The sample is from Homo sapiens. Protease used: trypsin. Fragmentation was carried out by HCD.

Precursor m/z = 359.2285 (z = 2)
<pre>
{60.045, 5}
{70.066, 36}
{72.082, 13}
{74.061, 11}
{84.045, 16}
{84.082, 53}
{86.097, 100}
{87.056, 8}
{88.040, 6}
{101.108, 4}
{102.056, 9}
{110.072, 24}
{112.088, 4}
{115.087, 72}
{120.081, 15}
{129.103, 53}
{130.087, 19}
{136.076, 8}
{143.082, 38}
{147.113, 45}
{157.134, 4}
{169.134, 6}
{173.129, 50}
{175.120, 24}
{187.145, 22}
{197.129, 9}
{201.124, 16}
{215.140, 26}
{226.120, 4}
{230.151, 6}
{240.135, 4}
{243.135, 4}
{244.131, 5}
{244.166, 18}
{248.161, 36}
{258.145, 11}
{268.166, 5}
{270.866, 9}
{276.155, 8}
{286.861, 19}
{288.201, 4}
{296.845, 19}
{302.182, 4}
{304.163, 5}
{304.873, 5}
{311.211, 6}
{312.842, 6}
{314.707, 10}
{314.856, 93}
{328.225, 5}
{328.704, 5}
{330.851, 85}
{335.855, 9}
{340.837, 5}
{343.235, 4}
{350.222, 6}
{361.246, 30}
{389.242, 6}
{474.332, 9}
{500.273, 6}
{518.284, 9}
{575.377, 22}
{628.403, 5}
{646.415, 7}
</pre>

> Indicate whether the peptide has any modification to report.
None.

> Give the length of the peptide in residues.
7 amino acid residues.

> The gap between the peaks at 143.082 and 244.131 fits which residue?
Peak-to-peak difference 101.049; matches threonine (T), residue mass 101.048.

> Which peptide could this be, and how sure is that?
AATILTK
Chance of being right: 0.99

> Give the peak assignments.
147.113,y(1)
248.161,y(2)
361.246,y(3)
474.332,y(4)
575.377,y(5)
646.415,y(6)
143.082,b(2)
244.131,b(3)
129.103,y(1)-H2O
130.087,y(1)-NH3
230.151,y(2)-H2O
343.235,y(3)-H2O
628.403,y(6)-H2O
314.707,y(6)-H2O(2+)
226.120,b(3)-H2O
115.087,a(2)
350.222,p-H2O(2+)
328.225,int(TIL)
74.061,T immonium
84.082,K-NH3 immonium
86.097,L/I immonium
101.108,K immonium

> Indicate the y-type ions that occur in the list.
y1, y2, y3, y4, y5 and y6.

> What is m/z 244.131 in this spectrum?
m/z 244.131 is b(3): the first 3 residues (AAT), charge 1+.